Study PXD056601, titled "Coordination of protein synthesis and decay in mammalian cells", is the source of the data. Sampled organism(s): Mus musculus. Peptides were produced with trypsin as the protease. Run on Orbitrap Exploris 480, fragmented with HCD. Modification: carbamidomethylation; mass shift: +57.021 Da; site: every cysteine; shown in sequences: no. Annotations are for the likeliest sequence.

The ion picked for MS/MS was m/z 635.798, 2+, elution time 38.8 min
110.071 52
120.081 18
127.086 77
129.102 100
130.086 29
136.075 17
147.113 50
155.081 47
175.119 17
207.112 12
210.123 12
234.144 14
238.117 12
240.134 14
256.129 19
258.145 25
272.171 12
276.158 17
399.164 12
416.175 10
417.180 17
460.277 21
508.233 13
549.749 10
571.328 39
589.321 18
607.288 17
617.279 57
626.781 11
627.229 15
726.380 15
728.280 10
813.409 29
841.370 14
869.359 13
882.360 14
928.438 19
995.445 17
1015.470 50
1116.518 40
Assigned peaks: 147.113 is y1 +K; 276.158 is y2 +E; 460.277 is y4 +AL; 589.321 is y5 +E; 726.380 is y6 +H; 813.409 is y7 +S; 928.438 is y8 +D; 1015.470 is y9 +S; 508.233 is y9++; 1116.518 is y10 +T; 607.288 is y11++ +P; 155.081 is b2 +GP; 256.129 is b3 +T; 882.360 is b9; 995.445 is b10 +L; 129.102 is y1-H2O; 130.086 is y1-NH3; 258.145 is y2-H2O; 238.117 is b3-H2O; 127.086 is a2; 110.071 is immonium H
Peptide matches:
1. GPTSDSHEALEK (very high)
Modified residues: none | Molecular formula: C52H83N15O22 | Share of listed intensity explained: 68% | Precursor neutral mass: 1269.581 Da | Residues whose order the peaks leave open: none